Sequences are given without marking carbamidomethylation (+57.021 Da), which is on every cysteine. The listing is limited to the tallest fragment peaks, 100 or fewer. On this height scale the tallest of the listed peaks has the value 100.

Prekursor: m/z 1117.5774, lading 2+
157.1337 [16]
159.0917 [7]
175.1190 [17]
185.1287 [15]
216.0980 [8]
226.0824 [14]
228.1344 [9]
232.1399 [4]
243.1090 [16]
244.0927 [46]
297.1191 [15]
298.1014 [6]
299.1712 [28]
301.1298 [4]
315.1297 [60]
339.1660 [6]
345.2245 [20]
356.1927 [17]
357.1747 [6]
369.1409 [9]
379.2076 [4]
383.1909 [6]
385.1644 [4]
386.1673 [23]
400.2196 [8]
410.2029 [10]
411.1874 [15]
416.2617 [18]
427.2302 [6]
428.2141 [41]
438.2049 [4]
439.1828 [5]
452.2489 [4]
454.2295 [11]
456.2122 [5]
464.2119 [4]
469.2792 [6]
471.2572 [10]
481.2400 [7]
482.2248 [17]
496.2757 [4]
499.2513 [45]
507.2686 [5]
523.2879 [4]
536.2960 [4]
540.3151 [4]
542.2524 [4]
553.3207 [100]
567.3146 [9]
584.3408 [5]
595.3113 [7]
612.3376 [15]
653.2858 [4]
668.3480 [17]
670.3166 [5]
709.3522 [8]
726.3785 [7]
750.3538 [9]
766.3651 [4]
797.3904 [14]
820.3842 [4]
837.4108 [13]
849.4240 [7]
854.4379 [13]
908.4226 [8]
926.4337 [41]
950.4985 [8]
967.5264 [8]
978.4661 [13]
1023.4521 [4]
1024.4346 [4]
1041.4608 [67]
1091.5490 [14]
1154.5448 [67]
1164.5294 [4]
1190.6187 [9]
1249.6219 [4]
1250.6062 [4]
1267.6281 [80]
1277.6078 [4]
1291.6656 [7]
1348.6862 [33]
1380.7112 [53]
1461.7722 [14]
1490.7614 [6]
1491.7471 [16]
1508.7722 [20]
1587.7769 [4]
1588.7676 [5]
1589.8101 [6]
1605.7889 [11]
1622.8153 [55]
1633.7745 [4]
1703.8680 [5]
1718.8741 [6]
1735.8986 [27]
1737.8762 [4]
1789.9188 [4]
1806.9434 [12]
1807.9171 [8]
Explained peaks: 175.12 = y1; 345.22 = y3; 416.26 = y4; 553.32 = y5; 668.35 = y6; 797.39 = y7; 926.43 = y8; 1041.46 = y9; 1154.54 = y10; 1267.63 = y11; 1380.71 = y12; 1508.77 = y13; 1622.82 = y14; 1735.90 = y15; 1806.94 = y16; 185.13 = b2; 299.17 = b3; 428.21 = b4; 499.25 = b5; 612.34 = b6; 726.38 = b7; 854.44 = b8; 967.53 = b9; 536.30 = y5-NH3; 908.42 = y8-H2O; 1023.45 = y9-H2O; 1024.43 = y9-NH3; 1249.62 = y11-H2O; 1250.61 = y11-NH3; 1490.76 = y13-H2O; 1491.75 = y13-NH3; 1605.79 = y14-NH3; 1718.87 = y15-NH3; 1789.92 = y16-NH3; 410.20 = b4-H2O; 411.19 = b4-NH3; 481.24 = b5-H2O; 482.22 = b5-NH3; 595.31 = b6-NH3; 709.35 = b7-NH3; 837.41 = b8-NH3; 950.50 = b9-NH3; 157.13 = a2; 400.22 = a4; 471.26 = a5; 584.34 = a6; 216.10 = NE-CO internal; 226.08 = NE-H2O internal; 228.13 = IN internal; 243.11 = NQ internal; 244.09 = NE internal; 297.12 = NEA-H2O internal; 315.13 = NEA internal; 339.17 = INE-H2O internal; 356.19 = LNQ internal; 357.17 = INE internal; 427.23 = ALNQ internal; 469.28 = LNQL internal
Peptide: AINEALNQLLIDEEDHAGLR
Estimated probability: 0.99
Alternatives: nothing close
Modifications: none
Molecular formula: C95H156N28O34
Precursor mass error: +2.9 ppm
Explained intensity: 80%
Backbone bonds with an ion: 17 of 19
Protein match: Probable clathrin heavy chain 1 (chc-1, P34574)
Residues: 1464-1483
Measured neutral mass: 2233.140 Da
Residues whose order the peaks leave open: A1-I2, G18-L19
Likely co-fragmented peptide: WNTENQLGTVIEVNEQFGR/2 at m/z 1117.55, with 232.14 = y2; 301.13 = b2; 379.21 = y3; 507.27 = y4; 750.35 = y6; 849.42 = y7; 978.47 = y8; 1091.55 = y9; 1190.62 = y10; 1291.67 = y11; 1348.69 = y12; 1461.77 = y13; 1703.87 = y15

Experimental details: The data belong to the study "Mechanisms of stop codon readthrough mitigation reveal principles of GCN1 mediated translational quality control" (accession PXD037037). Organisms in this study: Caenorhabditis elegans and Homo sapiens. The proteins were cleaved with trypsin. Fragmentation: HCD; instrument: Q Exactive HF.